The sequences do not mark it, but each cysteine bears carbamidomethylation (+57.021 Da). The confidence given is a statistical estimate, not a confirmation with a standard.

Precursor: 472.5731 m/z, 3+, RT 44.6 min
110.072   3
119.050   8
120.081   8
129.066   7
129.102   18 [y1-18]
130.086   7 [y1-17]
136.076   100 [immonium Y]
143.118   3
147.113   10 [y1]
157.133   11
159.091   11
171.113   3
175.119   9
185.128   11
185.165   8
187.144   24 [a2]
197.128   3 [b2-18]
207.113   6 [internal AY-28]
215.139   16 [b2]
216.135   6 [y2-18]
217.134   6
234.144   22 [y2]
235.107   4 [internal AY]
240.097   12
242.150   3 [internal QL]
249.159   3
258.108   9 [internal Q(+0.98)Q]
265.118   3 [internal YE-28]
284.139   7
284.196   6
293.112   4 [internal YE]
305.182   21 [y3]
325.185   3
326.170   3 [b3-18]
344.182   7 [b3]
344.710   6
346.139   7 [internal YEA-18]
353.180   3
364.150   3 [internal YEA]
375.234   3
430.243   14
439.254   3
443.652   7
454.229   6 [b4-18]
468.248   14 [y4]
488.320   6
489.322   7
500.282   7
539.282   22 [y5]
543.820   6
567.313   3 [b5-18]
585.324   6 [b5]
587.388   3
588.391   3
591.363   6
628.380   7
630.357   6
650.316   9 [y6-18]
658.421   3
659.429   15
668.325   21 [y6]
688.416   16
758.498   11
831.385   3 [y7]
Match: TLQ(+0.98)QLYEAYASK
Match confidence: 0.90
Other contenders: TLQQ(+0.98)LYEAYASK (0.10)
The peaks do not settle the modification site.
Modifications: deamidation on Q3
Chemical formula: C64H98N14O22
Intensity explained: 59%
Cleavages seen: 9 of 11
Protein's organism: Homo sapiens
Neutral mass: 1414.697 Da
Order not shown by the fragments: T1-L2, Q4-L5

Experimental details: Taxon: Homo sapiens. The sample was digested using trypsin. Which fragmentation method? HCD.